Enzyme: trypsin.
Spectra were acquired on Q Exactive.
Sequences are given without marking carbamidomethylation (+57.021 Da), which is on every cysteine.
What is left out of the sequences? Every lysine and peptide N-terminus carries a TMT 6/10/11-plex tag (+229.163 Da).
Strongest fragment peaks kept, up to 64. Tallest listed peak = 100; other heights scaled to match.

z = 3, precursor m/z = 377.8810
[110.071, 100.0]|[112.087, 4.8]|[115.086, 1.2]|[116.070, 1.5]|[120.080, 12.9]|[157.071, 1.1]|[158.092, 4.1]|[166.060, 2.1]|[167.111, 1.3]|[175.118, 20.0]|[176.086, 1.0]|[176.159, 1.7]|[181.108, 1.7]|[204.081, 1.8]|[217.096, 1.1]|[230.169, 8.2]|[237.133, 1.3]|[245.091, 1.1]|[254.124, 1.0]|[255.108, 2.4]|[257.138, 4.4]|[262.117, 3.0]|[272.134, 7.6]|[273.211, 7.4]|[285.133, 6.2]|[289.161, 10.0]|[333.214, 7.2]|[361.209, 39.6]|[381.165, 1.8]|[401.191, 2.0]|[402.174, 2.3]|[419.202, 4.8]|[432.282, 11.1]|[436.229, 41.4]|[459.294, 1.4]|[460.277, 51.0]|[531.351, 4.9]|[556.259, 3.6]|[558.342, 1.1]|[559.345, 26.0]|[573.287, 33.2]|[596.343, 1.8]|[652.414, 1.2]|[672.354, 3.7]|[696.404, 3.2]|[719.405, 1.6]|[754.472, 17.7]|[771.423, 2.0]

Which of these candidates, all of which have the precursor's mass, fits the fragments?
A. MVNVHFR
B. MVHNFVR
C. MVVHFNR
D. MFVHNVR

Answer: C
Count the b and y ions that match: 5 for A, 5 for B, 10 for C and 3 for D.

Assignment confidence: secure
Fragment ions: 110.07 is Imm-H | 112.09 is Imm-R-NH3 | 120.08 is Imm-F | 158.09 is y1-NH3 | 175.12 is y1 | 230.17 is intact tag | 237.13 is internal VH | 257.14 is internal HF-CO | 262.12 is internal FN | 272.13 is y2-NH3 | 285.13 is internal HF | 289.16 is y2 | 333.21 is a1 | 361.21 is b1 | 419.20 is y3-NH3 | 432.28 is a2 | 436.23 is y3 | 460.28 is b2 | 531.35 is a3 | 556.26 is y4-NH3 | 559.35 is b3 | 573.29 is y4 | 672.35 is y5 | 696.40 is b4 | 771.42 is y6